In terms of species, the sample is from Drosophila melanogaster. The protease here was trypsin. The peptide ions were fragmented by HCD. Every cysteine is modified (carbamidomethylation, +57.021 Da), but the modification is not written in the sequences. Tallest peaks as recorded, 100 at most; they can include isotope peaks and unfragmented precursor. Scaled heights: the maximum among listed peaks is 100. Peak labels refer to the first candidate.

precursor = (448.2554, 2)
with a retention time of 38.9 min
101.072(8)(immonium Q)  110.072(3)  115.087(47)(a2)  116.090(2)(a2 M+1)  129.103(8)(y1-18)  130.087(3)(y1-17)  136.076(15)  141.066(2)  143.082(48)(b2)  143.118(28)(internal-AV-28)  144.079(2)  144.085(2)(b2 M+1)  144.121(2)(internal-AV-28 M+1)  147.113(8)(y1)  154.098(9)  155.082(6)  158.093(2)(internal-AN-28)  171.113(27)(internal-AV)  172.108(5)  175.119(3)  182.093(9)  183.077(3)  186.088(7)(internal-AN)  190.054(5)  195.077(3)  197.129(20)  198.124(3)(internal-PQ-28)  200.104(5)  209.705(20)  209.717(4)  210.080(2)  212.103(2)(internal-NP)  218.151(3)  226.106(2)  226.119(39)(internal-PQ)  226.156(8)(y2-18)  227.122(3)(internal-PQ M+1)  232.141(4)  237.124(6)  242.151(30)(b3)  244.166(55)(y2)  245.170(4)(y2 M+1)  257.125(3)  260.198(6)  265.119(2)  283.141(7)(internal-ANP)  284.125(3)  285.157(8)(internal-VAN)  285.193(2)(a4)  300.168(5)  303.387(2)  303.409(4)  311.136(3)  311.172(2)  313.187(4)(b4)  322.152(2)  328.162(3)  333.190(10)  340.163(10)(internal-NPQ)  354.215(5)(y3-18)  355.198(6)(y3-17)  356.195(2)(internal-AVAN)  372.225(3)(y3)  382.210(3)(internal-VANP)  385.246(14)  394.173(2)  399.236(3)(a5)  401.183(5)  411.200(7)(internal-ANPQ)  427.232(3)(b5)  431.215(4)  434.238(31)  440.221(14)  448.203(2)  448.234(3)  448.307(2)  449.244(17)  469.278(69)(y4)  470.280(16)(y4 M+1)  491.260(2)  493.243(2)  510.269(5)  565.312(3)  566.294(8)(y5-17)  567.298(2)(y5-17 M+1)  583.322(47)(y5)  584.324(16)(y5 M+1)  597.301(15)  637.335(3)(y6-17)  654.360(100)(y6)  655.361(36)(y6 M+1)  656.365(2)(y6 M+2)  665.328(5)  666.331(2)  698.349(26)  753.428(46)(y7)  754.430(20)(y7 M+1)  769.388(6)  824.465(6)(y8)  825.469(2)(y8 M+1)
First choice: AAVANPQPK, 99%
Modifications: none
Chemical formula: C39H66N12O12
Monoisotopic mass: 894.4923 Da
Explained intensity: 70%
Bonds covered: 8 of 8
Protein: acetyl-CoA C-acyltransferase (Mtpbeta, O77466)
Position in protein: 29-37
Measured neutral mass: 894.496 Da
Order taken from the database: none